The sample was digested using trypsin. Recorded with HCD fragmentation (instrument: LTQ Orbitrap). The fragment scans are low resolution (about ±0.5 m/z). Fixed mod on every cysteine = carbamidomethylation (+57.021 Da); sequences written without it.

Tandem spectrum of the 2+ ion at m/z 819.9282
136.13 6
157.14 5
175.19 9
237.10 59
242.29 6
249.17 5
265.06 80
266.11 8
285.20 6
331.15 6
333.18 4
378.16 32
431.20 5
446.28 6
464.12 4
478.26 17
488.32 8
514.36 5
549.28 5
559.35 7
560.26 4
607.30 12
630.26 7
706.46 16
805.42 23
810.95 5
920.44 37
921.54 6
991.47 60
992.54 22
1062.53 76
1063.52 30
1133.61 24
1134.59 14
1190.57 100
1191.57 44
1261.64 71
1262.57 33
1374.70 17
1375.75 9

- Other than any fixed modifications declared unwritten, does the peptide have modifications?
  No reportable modification.

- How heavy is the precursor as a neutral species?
  In daltons, 1637.842, from (m/z − 1.00728) × 2.

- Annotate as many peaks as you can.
  175.19 (y1 +R), 331.15 (y3 +GV), 478.26 (y4 +F), 607.30 (y5 +E), 706.46 (y6 +V), 805.42 (y7 +V), 920.44 (y8 +D), 991.47 (y9 +A), 1062.53 (y10 +A), 1133.61 (y11 +A), 1190.57 (y12 +G), 1261.64 (y13 +A), 1374.70 (y14 +L), 265.06 (b2 +TY), 378.16 (b3 +L), 157.14 (y1-H2O), 431.20 (b4-H2O), 488.32 (b5-H2O), 559.35 (b6-H2O), 630.26 (b7-H2O), 237.10 (a2), 549.28 (a6), 810.95 (parent-H2O(2+)), 136.13 (Y immonium), 921.54 (y8 13C), 992.54 (y9 13C), 1063.52 (y10 13C), 1134.59 (y11 13C), 1191.57 (y12 13C), 1262.57 (y13 13C), 1375.75 (y14 13C)

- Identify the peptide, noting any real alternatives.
  TYLAGAAADVVEFGVR, confident, 99%

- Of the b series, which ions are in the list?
  b2 and b3.